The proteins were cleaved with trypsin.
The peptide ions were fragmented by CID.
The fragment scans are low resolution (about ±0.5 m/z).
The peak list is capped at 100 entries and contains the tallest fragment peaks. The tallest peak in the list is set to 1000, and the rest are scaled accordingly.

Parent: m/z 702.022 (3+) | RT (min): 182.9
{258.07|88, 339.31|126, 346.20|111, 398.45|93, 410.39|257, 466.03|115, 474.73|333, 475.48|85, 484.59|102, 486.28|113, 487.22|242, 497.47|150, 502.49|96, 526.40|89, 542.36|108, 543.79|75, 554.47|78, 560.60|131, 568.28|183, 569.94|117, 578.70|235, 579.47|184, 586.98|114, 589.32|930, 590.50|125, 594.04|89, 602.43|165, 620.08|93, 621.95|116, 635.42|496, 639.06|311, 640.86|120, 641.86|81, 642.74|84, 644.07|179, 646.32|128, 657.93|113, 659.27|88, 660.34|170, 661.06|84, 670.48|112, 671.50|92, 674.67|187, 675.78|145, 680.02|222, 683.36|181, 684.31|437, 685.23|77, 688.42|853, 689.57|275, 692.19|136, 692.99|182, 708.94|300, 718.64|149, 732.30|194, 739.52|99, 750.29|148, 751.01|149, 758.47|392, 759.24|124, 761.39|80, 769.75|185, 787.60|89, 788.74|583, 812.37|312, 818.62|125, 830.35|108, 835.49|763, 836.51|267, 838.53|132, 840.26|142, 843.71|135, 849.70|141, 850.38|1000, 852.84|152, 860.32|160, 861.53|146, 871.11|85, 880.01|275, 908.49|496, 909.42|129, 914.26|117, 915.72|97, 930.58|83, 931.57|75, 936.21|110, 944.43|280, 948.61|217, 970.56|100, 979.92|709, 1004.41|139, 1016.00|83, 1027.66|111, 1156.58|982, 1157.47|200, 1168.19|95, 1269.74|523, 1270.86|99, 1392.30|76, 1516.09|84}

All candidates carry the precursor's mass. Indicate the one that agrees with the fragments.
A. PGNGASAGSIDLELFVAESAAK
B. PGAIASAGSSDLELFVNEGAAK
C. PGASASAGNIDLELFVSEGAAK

Answer: B, PGAIASAGSSDLELFVNEGAAK.

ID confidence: 0.99
Fragment annotation: {"y4": 346.20, "y6": 589.32, "y7": 688.42, "y8": 835.49, "y9": 948.61, "y9 2+": 474.73, "y21 2+": 1004.41, "b4": 339.31, "b5": 410.39, "b6": 497.47, "b7": 568.28, "b12": 1027.66, "b13": 1156.58, "b14": 1269.74, "b14 2+": 635.42, "b15 2+": 708.94, "b16 2+": 758.47, "b18 2+": 880.01, "b19 2+": 908.49, "b21 2+": 979.92, "y9-H2O": 930.58, "b13-H2O 2+": 569.94, "b18-H2O 2+": 871.11, "b21-H2O 2+": 970.56, "y6 iso1": 590.50, "y7 iso1": 689.57, "y8 iso1": 836.51, "b13 iso1": 1157.47, "b14 iso1": 1270.86}